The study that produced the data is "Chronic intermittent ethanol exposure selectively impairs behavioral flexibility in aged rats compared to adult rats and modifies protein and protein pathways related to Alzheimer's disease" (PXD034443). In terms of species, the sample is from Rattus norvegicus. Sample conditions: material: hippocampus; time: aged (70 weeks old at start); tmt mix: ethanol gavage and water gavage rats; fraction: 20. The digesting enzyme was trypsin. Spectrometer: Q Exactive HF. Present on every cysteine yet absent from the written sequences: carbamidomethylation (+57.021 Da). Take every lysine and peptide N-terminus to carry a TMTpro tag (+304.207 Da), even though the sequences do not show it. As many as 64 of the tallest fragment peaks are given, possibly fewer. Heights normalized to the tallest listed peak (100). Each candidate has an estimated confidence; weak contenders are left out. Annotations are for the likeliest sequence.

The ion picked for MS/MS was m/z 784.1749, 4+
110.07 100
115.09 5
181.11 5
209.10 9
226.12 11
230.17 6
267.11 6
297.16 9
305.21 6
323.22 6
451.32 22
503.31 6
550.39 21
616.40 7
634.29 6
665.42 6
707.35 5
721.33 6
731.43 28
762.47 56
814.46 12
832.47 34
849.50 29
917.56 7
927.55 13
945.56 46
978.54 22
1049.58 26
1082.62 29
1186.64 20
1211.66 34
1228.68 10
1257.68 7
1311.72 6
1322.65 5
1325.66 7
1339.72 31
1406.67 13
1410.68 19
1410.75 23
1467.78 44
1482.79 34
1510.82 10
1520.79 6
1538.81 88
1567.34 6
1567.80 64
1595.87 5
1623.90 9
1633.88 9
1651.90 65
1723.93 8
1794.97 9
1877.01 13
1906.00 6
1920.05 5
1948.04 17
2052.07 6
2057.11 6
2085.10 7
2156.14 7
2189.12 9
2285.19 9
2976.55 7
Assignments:
451.32 y1 +K
550.39 y2 +V
665.42 y3 +D
762.47 y4 +P
849.50 y5 +S
978.54 y6 +E
1049.58 y7 +A
1186.64 y8 +H
1257.68 y9 +A
1482.79 y11 +PQ
1595.87 y12 +L
1723.93 y14 +GA
1794.97 y15 +A
2052.07 y17 +EQ
2189.12 y18 +H
503.31 b2 +PT
616.40 b3 +I
731.43 b4 +D
832.47 b5 +T
945.56 b6 +L
1082.62 b7 +H
1211.66 b8 +E
1339.72 b9 +Q
1410.75 b10 +A
1467.78 b11 +G
1538.81 b12 +A
1651.90 b13 +L
1877.01 b15 +PQ
1948.04 b16 +A
2085.10 b17 +H
2156.14 b18 +A
2285.19 b19 +E
1906.00 y16-NH3
814.46 b5-H2O
927.55 b6-H2O
1520.79 b12-H2O
1633.88 b13-H2O
917.56 a6
1311.72 a9
1510.82 a12
1623.90 a13
1920.05 a16
2057.11 a17
1567.34 precursor²⁺
181.11 int AH-CO
209.10 int AH
226.12 int PQ
267.11 int HE
297.16 int PQA
634.29 int PQAHAE
110.07 H immonium
305.21 intact tag
Likeliest peptide: PTIDTLHEQAGALPQAHAESPDVK
Reliability: 0.99
PTMs: only the fixed ones; Monoisotopic mass: 3132.6701 Da; Bonds covered: 21 of 23; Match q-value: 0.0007; Protein match: Spectrin beta chain (Sptbn1, A6JQC5); Species: Rattus norvegicus; Observed mass: 3132.670 Da